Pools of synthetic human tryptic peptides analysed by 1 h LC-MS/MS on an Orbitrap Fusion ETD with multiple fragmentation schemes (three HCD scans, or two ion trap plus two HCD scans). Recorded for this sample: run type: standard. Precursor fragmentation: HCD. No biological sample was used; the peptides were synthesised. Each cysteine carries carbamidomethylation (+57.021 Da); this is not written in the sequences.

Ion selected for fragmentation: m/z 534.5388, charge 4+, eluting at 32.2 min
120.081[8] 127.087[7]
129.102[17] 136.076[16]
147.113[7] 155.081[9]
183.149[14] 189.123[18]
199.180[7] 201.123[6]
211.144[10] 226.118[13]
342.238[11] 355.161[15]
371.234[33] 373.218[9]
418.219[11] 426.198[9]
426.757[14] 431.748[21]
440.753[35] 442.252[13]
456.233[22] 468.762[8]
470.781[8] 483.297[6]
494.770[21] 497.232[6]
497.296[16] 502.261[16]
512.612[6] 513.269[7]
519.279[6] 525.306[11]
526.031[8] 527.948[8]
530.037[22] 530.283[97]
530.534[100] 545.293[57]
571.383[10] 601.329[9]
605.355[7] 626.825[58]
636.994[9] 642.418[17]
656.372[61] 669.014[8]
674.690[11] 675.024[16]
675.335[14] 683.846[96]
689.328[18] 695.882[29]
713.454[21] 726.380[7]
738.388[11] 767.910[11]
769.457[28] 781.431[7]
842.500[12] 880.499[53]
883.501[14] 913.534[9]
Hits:
1. LLRDTGLNYTHLHVETPR | 0.99
Mods: none
Calculated mass: 2134.1283 Da
Error: -1.0 ppm
Explained intensity: 58%
Bond coverage: 11 of 17
Peak labels:
120.081[8][n/a] 127.087[7][n/a]
129.102[17][n/a] 136.076[16][immonium Y]
147.113[7][n/a] 155.081[9][n/a]
183.149[14][n/a] 189.123[18][n/a]
199.180[7][a2] 201.123[6][n/a]
211.144[10][n/a] 226.118[13][n/a]
342.238[11][n/a] 355.161[15][n/a]
371.234[33][n/a] 373.218[9][y3]
418.219[11][y10^3] 426.198[9][n/a]
426.757[14][n/a] 431.748[21][n/a]
440.753[35][n/a] 442.252[13][b8^2]
456.233[22][y11^3] 468.762[8][n/a]
470.781[8][n/a] 483.297[6][n/a]
494.770[21][y8^2] 497.232[6][n/a]
497.296[16][n/a] 502.261[16][y4]
512.612[6][n/a] 513.269[7][n/a]
519.279[6][n/a] 525.306[11][n/a]
526.031[8][n/a] 527.948[8][n/a]
530.037[22][precursor-H2O^4] 530.283[97][precursor-NH3^4]
530.534[100][precursor-NH3^4 iso1] 545.293[57][y9^2]
571.383[10][n/a] 601.329[9][y5]
605.355[7][n/a] 626.825[58][y10^2]
636.994[9][y16^3] 642.418[17][n/a]
656.372[61][b6] 669.014[8][n/a]
674.690[11][y17^3] 675.024[16][y17^3 iso1]
675.335[14][y11-NH3^2] 683.846[96][y11^2]
689.328[18][n/a] 695.882[29][n/a]
713.454[21][n/a] 726.380[7][n/a]
738.388[11][y6] 767.910[11][b13^2]
769.457[28][b7] 781.431[7][n/a]
842.500[12][n/a] 880.499[53][n/a]
883.501[14][b8] 913.534[9][n/a]